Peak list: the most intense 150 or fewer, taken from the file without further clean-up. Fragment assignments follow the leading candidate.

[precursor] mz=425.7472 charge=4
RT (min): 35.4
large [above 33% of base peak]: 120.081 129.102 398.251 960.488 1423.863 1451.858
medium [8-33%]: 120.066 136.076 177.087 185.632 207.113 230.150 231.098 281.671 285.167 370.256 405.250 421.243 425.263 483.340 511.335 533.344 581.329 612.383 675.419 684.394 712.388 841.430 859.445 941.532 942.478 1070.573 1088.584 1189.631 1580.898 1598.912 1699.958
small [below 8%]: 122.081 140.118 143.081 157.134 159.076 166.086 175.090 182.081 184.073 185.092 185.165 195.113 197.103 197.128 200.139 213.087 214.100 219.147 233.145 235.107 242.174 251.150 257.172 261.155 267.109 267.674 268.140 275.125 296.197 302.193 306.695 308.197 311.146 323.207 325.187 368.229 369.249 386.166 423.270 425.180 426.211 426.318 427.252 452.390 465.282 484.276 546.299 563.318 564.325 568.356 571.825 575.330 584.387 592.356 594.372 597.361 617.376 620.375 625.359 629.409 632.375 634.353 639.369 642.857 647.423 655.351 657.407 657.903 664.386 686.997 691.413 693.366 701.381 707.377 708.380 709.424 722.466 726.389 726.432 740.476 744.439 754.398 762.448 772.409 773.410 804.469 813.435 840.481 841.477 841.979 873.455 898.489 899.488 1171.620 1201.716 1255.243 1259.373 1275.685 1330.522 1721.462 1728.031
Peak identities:
120.066  y1
120.081  immonium F
197.103  b2-NH3
231.098  y2-H2O
257.172  a3
268.140  b3-NH3
285.167  b3
306.695  b6^2+
370.256  a4
386.166  y3
398.251  b4
405.250  b8-H2O^2+
421.243  prec-H2O^4+
483.340  a5
511.335  b5
584.387  a6
592.356  b11-H2O^2+
594.372  b6-H2O
612.383  b6
642.857  y11-H2O^2+
655.351  y5
722.466  b7-H2O
726.389  y6
726.432  b13^2+
740.476  b7
873.455  y7
942.478  y8-H2O
960.488  y8
1070.573  y9-H2O
1088.584  y9
1171.620  y10-H2O
1189.631  y10
1201.716  b11
1423.863  a13
1451.858  b13
1580.898  b14
1699.958  prec
Match: GRAIITKSFARIHET 0.99
PTMs: none
Formula: C75H126N24O21
Share of listed intensity explained: 47%
Backbone bonds with an ion: 12 of 14
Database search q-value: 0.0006
Protein: Aconitate hydratase, mitochondrial (ACO2, Q99798)
Location: 683-697
Precursor neutral mass: 1698.960 Da
Further peaks fit a co-eluting peptide: AAKPPPLSA (2+), giving b2 143.081, y2 177.087, b4 368.229, b5 465.282, y5 484.276, y6 581.329, b7 675.419, y7 709.424, b8 762.448

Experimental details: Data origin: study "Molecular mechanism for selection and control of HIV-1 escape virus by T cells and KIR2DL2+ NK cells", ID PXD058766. Organisms in this study: Homo sapiens and Human immunodeficiency virus 1. Experimental condition: strain: CD4.221-C*12:02; material: B lymphoblastoid cells; treatment: HIV-1 NL4-3 PolV472A infection; genotype: virus Pol V472A mutant; time: 3 days post infection; extract: HLA class I peptides (W6/32 immunoprecipitation); fraction: even fraction pool. The peptides were analyzed without enzymatic digestion. Mass spectrometer: Q Exactive HF.